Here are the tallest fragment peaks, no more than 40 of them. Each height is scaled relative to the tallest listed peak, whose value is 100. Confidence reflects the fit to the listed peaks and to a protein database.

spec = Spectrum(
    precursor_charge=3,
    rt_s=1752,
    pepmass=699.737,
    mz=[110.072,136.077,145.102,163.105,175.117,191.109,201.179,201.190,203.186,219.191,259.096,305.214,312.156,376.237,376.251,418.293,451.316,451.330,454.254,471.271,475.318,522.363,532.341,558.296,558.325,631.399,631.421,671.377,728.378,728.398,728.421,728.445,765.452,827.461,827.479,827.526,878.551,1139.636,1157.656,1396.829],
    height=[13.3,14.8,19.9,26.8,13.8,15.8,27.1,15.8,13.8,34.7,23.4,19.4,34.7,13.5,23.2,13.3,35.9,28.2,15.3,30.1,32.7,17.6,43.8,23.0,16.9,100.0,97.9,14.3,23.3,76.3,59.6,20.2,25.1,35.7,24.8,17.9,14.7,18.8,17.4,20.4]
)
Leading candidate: (itraq8)-AVGVPVDASGLVGISPAQR (99%)
Chemical formula: C85[13C]7H157N26[15N]O28 | Bond coverage: 12 of 18 | Species: Arachis hypogaea | Observed mass: 2096.189 Da | Order not fixed by the main ion series: P5-V6, D7-G10, P16-Q18
Peak annotations: 631.399 b4, 728.398 y7, 532.341 b3, 312.156 internal PVD, 475.318 b2, 471.271 y4, 827.479 y8, 376.251 b1, 558.296 y5, 305.214 whole tag, 1139.636 b10-H2O, 827.526 b6, 1157.656 b10, 671.377 y6, 175.117 y1

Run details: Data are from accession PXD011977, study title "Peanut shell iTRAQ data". The analysed material came from Arachis hypogaea. Recorded for this sample: run type: fraction series; material: shell; extract: high-pH reversed-phase peptide fraction; itraq channels: mixed treatment conditions. Enzymatic digestion was performed using trypsin. What were the spectra measured on? TripleTOF 5600.